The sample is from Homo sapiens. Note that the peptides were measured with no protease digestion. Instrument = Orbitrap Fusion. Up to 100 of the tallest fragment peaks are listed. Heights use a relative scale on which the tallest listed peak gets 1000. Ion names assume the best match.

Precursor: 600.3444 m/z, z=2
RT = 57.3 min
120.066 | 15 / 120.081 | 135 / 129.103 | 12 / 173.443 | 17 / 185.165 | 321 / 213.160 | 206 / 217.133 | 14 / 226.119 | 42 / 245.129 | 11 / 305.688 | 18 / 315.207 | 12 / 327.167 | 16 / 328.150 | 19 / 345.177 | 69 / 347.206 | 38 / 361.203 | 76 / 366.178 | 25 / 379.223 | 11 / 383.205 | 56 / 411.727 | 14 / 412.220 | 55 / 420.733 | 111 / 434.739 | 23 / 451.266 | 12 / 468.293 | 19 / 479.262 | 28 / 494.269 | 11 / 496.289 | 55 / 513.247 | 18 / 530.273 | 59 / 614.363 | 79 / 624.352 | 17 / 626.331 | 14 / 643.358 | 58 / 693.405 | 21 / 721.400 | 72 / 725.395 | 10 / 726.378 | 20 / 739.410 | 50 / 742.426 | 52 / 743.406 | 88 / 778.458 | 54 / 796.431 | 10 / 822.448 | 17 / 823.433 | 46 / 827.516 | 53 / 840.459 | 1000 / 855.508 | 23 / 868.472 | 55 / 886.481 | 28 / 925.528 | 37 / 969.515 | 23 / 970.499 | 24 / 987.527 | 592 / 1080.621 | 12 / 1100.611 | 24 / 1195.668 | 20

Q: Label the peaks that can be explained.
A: 120.07 y1, 345.18 y3, 614.36 y5, 743.41 y6, 840.46 y7, 420.73 y7²⁺, 987.53 y8, 494.27 y8²⁺, 1100.61 y9, 213.16 b2, 742.43 b6, 855.51 b7, 1080.62 b9, 327.17 y3-H2O, 328.15 y3-NH3, 726.38 y6-NH3, 822.45 y7-H2O, 823.43 y7-NH3, 411.73 y7-H2O²⁺, 412.22 y7-NH3²⁺, 969.52 y8-H2O, 970.50 y8-NH3, 725.40 b6-NH3, 185.17 a2, 827.52 a7, 217.13 int FP-CO, 226.12 int PQ, 245.13 int FP, 383.21 int PER, 496.29 int PERI, 530.27 int FPER, 721.40 int PERIPQ, 120.08 immonium F

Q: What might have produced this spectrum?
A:
- VIFPERIPQT (0.99)